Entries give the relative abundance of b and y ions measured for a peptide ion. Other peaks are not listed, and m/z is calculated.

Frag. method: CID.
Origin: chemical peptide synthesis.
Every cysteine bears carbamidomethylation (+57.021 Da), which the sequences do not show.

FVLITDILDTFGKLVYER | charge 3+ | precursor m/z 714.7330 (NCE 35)
(247.1441, 7) (b2)
(360.2282, 6) (b3)
(467.2249, 1) (y3)
(473.3122, 2) (b4)
(556.8086, 2) (y9++)
(566.2933, 1) (y4)
(574.3599, 1) (b5)
(614.3220, 3) (y10++)
(670.8641, 2) (y11++)
(679.3774, 1) (y5)
(727.4061, 2) (y12++)
(784.9196, 8) (y13++)
(835.4434, 35) (y14++)
(838.4871, 2) (b15++)
(891.9855, 29) (y15++)
(948.5275, 100) (y16++)
(998.0617, 2) (y17++)

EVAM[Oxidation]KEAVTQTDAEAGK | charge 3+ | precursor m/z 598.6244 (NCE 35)
(275.1714, 12) (y3)
(410.1958, 19) (y8++)
(437.7206, 6) (b8++)
(460.7196, 81) (y9++)
(475.2511, 19) (y5)
(488.2444, 12) (b9++)
(510.2538, 12) (y10++)
(545.7724, 6) (y11++)
(552.2737, 25) (b10++)
(575.2858, 19) (b5)
(590.2780, 88) (y6)
(660.3110, 6) (b12++)
(674.3412, 19) (y13++)
(691.3257, 100) (y7)
(747.8589, 6) (y14++)
(760.3509, 12) (b14++)
(775.3655, 12) (b7)
(783.3774, 69) (y15++)
(795.8694, 6) (b15++)
(819.3843, 50) (y8)
(874.4339, 25) (b8)
(920.4319, 38) (y9)

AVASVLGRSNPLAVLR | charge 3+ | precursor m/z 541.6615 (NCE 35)
(171.1128, 5) (b2)
(175.1190, 2) (y1)
(242.1499, 4) (b3)
(288.2030, 3) (y2)
(329.1819, 3) (b4)
(334.7263, 36) (y6++)
(377.7321, 4) (b8++)
(387.2714, 9) (y3)
(391.7478, 2) (y7++)
(421.2481, 2) (b9++)
(428.2504, 14) (b5)
(435.2638, 2) (y8++)
(458.3085, 25) (y4)
(478.2696, 31) (b10++)
(513.3143, 18) (y9++)
(526.7960, 23) (b11++)
(571.3926, 4) (y5)
(583.3380, 14) (b12++)
(598.3559, 100) (b7)
(618.8566, 5) (b13++)
(647.9013, 20) (y12++)
(668.4454, 44) (y6)
(691.4174, 27) (y13++)
(724.9328, 2) (b15++)
(726.9359, 57) (y14++)
(754.4570, 5) (b8)
(782.4883, 4) (y7)
(841.4890, 2) (b9)
(869.5203, 8) (y8)
(955.5320, 11) (b10)